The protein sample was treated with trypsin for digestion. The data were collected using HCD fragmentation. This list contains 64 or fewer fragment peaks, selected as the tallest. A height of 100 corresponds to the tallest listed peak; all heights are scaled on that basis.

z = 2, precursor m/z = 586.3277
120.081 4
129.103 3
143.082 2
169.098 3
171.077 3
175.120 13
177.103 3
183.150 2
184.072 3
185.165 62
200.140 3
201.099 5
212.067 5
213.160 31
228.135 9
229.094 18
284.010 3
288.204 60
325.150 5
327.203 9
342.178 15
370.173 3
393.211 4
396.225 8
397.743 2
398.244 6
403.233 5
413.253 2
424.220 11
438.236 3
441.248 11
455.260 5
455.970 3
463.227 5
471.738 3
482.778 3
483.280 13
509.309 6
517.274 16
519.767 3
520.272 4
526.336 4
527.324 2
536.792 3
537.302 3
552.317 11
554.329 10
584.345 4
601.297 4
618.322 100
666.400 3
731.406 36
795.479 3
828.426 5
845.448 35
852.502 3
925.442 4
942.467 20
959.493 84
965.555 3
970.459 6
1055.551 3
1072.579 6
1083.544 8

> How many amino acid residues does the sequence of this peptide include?
10 residues in total.

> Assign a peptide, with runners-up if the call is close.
{"VLNNITNDLR": "99%"}

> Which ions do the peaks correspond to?
175.120	y_1
288.204	y_2
403.233	y_3
517.274	y_4
618.322	y_5
731.406	y_6
845.448	y_7
959.493	y_8
1072.579	y_9
536.792	y_9++
213.160	b_2
327.203	b_3
441.248	b_4
554.329	b_5
601.297	y_5-NH3
828.426	y_7-NH3
942.467	y_8-NH3
471.738	y_8-NH3++
1055.551	y_9-NH3
424.220	b_4-NH3
537.302	b_5-NH3
185.165	a_2
413.253	a_4
526.336	a_5
200.140	int(LN-CO)
201.099	int(NN-CO)
228.135	int(LN)
229.094	int(NN)
342.178	int(LNN)
455.260	int(LNNI)

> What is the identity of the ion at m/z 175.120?
The peak at m/z 175.120 comes from y_1, that is, the last residue (R), charge 1+.

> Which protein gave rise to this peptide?
Macrophage scavenger receptor types I and II (MSR1, P21757), residues 246 to 255.